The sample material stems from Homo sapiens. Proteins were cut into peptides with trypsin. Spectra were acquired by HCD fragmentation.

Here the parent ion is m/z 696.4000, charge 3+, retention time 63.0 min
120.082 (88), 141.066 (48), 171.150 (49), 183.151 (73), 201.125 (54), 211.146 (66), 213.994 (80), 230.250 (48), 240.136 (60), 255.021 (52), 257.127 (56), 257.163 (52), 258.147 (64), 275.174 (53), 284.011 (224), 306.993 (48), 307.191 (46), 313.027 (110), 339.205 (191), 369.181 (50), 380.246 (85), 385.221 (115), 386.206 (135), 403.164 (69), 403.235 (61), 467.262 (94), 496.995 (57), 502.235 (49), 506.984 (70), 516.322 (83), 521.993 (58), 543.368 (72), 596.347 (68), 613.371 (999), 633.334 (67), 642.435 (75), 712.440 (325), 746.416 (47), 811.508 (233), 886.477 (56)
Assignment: ADLSFVLGTVSSVVVPLQQK
Probability correct: 90%
Modified residues: none
Mass error: +5.2 ppm
Share of listed intensity explained: 71%
Protein match: Tectonic-1 (TCTN1, Q2MV58)
Location: 342-361
Organism: Homo sapiens
Measured neutral mass: 2086.178 Da
Order taken from the database: A1-V6, G8-V13, Q19-K20
Fragment matches:
y5 613.371
y6 712.440
y7 811.508
internal PLQ 339.205
y3-NH3 386.206
y3-H2O 385.221
internal PLQQ 467.262
immonium F 120.082
y4 516.322
internal PL-CO 183.151
y5-NH3 596.347
b6 633.334
internal PL 211.146
y2-NH3 258.147
y3 403.235
internal QQ 257.127
b9-H2O 886.477
internal LS 201.125
y2 275.174
y2-H2O 257.163
b4-H2O 369.181
b7 746.416
y5++ 307.191